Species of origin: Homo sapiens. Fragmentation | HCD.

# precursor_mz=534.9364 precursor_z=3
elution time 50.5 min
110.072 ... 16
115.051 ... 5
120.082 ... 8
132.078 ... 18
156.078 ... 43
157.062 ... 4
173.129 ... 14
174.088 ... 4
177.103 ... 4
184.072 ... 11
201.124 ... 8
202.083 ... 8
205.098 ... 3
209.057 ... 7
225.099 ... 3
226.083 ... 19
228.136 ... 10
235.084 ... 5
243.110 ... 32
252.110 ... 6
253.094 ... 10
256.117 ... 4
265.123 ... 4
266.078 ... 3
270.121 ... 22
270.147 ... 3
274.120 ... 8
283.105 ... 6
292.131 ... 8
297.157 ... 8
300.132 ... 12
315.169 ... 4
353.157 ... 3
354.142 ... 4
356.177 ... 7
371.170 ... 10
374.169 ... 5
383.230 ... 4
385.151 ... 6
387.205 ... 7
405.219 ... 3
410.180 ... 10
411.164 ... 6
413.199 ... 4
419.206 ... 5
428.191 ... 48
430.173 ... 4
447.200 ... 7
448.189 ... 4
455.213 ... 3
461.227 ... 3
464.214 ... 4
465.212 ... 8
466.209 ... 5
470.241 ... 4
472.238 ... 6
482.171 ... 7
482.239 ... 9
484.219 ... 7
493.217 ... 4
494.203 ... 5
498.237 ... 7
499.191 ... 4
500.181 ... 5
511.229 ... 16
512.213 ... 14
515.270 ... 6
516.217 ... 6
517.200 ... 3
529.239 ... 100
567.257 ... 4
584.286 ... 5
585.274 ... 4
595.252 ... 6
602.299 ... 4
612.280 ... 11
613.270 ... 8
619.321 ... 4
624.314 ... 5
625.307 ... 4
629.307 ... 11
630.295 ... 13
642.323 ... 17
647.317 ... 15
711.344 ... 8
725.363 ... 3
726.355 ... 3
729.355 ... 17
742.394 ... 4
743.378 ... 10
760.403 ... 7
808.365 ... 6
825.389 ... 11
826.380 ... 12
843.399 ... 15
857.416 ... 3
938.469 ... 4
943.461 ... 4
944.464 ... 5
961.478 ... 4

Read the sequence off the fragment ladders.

Precursor neutral mass is 1601.787 Da (m/z 534.9364, charge state 3+).

y ions read from the C-terminal end; the starting point is water plus a proton (19.018):
y1 156.078: +137.060 = H
y2 270.121: +114.043 = N
y3 371.170: +101.049 = T
y4 428.191: +57.021 = G
y5 529.239: +101.048 = T
y6 642.323: +113.084 = L/I
y7 729.355: +87.032 = S
y8 843.399: +114.044 = N
Final y -> MH+: 759.40 = residues left unassigned

The b ions, taken from the N-terminus, build up from a proton (1.007):
b2 243.110: +242.103 = a gap that fits N + Q (order open)
b3 300.132: +57.022 = G
b4 447.200: +147.068 = F
b6 647.317: +200.117 = a gap that fits L/I + S, or T + V (order open)
b7 760.403: +113.086 = L/I
b9 961.478: +201.075 = a gap that fits N + S (order open)

Reading, N- to C-terminus: <gap 242.103>GF<gap 200.117>LNSLTGTNH (unresolved stretches are given as masses). L = Leu or Ile.

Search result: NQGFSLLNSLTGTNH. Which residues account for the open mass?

242.103 Da is NQ, whose residues add up to 242.102.
200.117 Da is SL, whose residues add up to 200.116.
Total: 1601.780 Da calculated, 1601.787 Da from the precursor.

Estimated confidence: secure, 99%
Fragment ions: y5 = 529.24, y4 = 428.19, y1 = 156.08, b2 = 243.11, y2 = 270.12, b2-NH3 = 226.08, y7 = 729.36, y6 = 642.32, y5-H2O = 511.23, H immonium = 110.07, y8 = 843.40, b6 = 647.32, y5-NH3 = 512.21, internal SL-CO = 173.13, b6-NH3 = 630.30, b3 = 300.13, y8-NH3 = 826.38, y8-H2O = 825.39, b6-H2O = 629.31, internal NS-H2O = 184.07, y3 = 371.17, y2-NH3 = 253.09, y4-H2O = 410.18, b7-NH3 = 743.38, internal LN = 228.14, y7-H2O = 711.34, internal GFS = 292.13, internal GFS-H2O = 274.12, internal LNS-H2O = 297.16, F immonium = 120.08, internal NS = 202.08, internal SL = 201.12, b4 = 447.20, y7-H2O^2 = 356.18, b7 = 760.40, y4-NH3 = 411.16, b3-NH3 = 283.11, y2-H2O = 252.11, y6-H2O = 624.31, a4 = 419.21, internal TGTN = 374.17, b9-H2O+i = 944.46, b9 = 961.48, internal LNS = 315.17, internal NS-CO = 174.09, b7-H2O = 742.39, y5^2 = 265.12, internal GF-CO = 177.10, b9-H2O = 943.46, y9-H2O = 938.47, a6 = 619.32, y8-H2O^2 = 413.20, b4-NH3 = 430.17, y3-NH3 = 354.14, y5-H2O^2 = 256.12, internal GF = 205.10, y3-H2O = 353.16, b8-NH3 = 857.42, b2-H2O = 225.10